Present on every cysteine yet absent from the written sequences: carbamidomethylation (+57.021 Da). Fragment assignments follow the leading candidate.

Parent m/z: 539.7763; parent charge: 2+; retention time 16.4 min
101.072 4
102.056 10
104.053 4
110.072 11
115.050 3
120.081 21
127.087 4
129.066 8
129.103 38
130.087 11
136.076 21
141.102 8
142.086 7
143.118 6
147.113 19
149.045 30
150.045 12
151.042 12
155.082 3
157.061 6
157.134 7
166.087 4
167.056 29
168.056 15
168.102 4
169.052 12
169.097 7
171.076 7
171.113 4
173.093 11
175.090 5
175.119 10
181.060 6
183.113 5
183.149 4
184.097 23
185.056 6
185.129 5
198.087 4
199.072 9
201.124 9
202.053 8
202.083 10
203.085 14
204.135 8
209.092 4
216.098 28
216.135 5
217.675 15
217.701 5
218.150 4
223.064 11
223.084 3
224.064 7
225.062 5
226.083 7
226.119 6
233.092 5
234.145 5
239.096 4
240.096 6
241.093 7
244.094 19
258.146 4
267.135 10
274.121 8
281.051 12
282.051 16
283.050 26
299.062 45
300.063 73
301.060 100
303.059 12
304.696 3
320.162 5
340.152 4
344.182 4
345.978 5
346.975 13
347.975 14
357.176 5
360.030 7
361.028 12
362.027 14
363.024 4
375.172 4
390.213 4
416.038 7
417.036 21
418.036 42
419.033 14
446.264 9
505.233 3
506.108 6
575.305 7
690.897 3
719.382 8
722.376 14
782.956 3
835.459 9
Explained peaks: y1 (147.11), y2 (218.15), y3 (446.26), y4 (575.31), y5 (722.38), y6 (835.46), b2 (244.09), b3 (357.18), y1-H2O (129.10), y1-NH3 (130.09), y2-NH3 (201.12), b2-H2O (226.08), b3-NH3 (340.15), a2 (216.10), Imm-E (102.06), Imm-F (120.08)
Shortlist:
  NELFEK[Succinyl]AK - probable
Modifications: succinylation on K6; Molecular formula: C48H75N11O17; Monoisotopic mass: 1077.5342 Da; Intensity explained: 18%; Measured neutral mass: 1077.538 Da

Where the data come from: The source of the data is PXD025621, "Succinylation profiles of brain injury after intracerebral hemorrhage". organism=Mus musculus. Sample conditions: strain: C57BL/6; material: brain tissue; treatment: sham (saline injection); time: 3 days after surgery; extract: succinyllysine-enriched peptides. Proteins were digested with trypsin. The mass spectrometer used was Q Exactive HF, with HCD as the fragmentation method.